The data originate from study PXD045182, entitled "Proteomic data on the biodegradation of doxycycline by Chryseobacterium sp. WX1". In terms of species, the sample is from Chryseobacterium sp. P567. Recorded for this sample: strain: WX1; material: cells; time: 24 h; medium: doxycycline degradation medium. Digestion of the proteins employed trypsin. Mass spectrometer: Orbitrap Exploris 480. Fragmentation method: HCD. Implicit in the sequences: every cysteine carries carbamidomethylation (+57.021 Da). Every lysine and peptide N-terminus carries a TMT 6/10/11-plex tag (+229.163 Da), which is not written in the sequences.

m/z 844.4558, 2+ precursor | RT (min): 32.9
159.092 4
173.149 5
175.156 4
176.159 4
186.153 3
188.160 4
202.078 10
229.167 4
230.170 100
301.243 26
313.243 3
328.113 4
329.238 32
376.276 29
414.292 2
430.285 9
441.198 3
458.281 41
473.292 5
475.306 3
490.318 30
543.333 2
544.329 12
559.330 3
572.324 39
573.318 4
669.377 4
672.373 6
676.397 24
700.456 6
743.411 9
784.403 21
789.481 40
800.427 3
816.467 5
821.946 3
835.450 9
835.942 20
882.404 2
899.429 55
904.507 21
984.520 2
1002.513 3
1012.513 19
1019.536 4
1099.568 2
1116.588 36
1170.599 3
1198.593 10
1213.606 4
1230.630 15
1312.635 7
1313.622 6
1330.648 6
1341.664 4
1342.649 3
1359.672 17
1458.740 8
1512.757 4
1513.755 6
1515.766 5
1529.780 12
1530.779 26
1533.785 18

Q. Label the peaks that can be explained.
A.
376.28,y1 +K
490.32,y2 +N
676.40,y3 +W
789.48,y4 +L
904.51,y5 +D
1019.54,y6 +D
1116.59,y7 +P
1230.63,y8 +N
1359.67,y9 +E
329.24,b1 +V
458.28,b2 +E
572.32,b3 +N
669.38,b4 +P
784.40,b5 +D
899.43,b6 +D
1012.51,b7 +L
1198.59,b8 +W
1312.64,b9 +N
473.29,y2-NH3
1002.51,y6-NH3
1099.57,y7-NH3
1213.61,y8-NH3
1341.66,y9-H2O
1342.65,y9-NH3
882.40,b6-NH3
301.24,a1
430.29,a2
544.33,a3
984.52,a7
1170.60,a8
835.45,parent-H2O++
835.94,parent-NH3++
328.11,internal-PDD
441.20,internal-PDDL
159.09,W immonium
230.17,whole tag

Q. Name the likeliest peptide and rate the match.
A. VENPDDLWNK (99%)

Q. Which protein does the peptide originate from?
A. ATP-grasp domain-containing protein (EU348_07500, A0A411DL99, Chryseobacterium indologenes), residues 159 to 168 (shared; other genes: 1).

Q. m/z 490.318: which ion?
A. The peak at m/z 490.318 is y2: the last 2 residues (NK), charge 1+.

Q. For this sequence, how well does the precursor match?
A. -0.7 ppm, based on a calculated m/z of 844.4564.